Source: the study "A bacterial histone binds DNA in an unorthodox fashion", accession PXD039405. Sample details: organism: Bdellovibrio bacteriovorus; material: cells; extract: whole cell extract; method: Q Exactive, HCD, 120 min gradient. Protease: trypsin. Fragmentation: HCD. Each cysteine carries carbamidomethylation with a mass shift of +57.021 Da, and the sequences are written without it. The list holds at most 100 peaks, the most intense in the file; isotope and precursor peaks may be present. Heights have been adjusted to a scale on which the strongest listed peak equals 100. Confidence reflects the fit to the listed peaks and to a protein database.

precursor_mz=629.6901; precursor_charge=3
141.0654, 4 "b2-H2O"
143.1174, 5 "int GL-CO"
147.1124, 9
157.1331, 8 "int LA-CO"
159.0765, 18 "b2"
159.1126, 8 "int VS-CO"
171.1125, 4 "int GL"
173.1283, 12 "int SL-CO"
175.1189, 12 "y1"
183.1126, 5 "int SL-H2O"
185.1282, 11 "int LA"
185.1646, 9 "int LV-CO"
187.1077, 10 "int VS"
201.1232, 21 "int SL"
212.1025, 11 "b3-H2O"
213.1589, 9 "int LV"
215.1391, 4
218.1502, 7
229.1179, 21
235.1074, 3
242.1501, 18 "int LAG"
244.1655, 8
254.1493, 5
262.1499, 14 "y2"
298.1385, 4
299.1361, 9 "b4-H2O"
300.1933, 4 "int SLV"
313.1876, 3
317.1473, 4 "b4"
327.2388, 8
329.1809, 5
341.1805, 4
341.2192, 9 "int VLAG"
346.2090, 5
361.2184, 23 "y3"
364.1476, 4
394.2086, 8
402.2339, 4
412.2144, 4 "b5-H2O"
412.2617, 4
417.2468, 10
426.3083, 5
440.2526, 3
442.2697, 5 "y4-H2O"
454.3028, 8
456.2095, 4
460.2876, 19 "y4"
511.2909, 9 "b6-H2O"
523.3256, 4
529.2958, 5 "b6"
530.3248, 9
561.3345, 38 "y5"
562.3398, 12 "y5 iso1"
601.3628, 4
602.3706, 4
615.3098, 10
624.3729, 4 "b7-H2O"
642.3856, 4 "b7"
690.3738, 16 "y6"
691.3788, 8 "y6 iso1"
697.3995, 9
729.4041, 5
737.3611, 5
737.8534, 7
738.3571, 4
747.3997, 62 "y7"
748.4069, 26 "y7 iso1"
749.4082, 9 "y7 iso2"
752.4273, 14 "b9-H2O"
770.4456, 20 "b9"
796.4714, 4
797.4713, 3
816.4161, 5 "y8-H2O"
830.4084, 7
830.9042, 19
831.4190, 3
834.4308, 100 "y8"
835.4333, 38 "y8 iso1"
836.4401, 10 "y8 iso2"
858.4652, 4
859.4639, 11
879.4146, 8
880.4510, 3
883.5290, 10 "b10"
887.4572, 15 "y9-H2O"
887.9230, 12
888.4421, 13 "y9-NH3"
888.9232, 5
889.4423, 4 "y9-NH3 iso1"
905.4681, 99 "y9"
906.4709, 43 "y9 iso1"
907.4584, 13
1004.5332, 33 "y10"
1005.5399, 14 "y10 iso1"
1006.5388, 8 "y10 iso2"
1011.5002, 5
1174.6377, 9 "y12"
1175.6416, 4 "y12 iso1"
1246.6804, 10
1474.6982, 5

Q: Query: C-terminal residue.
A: Arginine, R.

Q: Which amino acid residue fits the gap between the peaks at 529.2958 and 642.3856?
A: Measured gap 113.0898 versus residue mass 113.0841: a match to leucine or isoleucine (L/I).

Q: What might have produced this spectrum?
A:
* ASASLVLAGLVASGETVVSR, probability 99%

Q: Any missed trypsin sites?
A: Missed sites: 0.

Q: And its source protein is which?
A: UDP-N-acetylglucosamine 1-carboxyvinyltransferase (murA, Q6MRK7, Bdellovibrio bacteriovorus), residues 369 to 388.

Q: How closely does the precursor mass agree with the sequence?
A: Error in ppm: +0.6 (calculated m/z 629.6897).